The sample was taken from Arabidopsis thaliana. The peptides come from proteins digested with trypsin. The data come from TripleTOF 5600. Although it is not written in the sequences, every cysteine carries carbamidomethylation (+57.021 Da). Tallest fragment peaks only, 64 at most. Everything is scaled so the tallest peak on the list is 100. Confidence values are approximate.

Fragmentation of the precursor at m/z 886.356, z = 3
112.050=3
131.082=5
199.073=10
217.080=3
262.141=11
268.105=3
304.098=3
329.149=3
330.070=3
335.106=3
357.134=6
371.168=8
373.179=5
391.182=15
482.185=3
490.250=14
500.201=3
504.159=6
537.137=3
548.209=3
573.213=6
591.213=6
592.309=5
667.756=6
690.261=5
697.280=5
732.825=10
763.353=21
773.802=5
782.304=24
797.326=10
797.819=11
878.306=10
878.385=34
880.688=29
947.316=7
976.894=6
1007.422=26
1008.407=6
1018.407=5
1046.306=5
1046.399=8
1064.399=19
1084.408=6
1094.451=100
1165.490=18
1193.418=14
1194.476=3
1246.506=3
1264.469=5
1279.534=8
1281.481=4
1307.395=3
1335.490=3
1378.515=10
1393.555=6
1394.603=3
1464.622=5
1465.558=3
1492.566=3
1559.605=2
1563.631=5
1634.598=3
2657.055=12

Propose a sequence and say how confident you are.
SASESEDGDSVEANNASEDGDTVEDK
Posterior probability: 99%

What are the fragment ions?
1094.451 [y10], 878.385 [y8], 880.688 [precursor-NH3³⁺], 1007.422 [y9], 763.353 [y7], 1064.399 [b11], 1165.490 [y11], 391.182 [y3], 490.250 [y4], 2657.055 [precursor], 262.141 [y2], 878.306 [b9], 797.326 [y15²⁺], 1378.515 [b14], 1046.399 [b11-H2O], 371.168 [int. ANNA], 1279.534 [y12], 947.316 [b10-H2O], 357.134 [b4-H2O], 573.213 [b6-H2O], 1393.555 [y13], 131.082 [a2], 373.179 [y3-H2O], 697.280 [y13²⁺], 1264.469 [b13], 1464.622 [y14], 1563.631 [b16], 1492.566 [b15]

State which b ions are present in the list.
b9, b11, b13, b14, b15 and b16.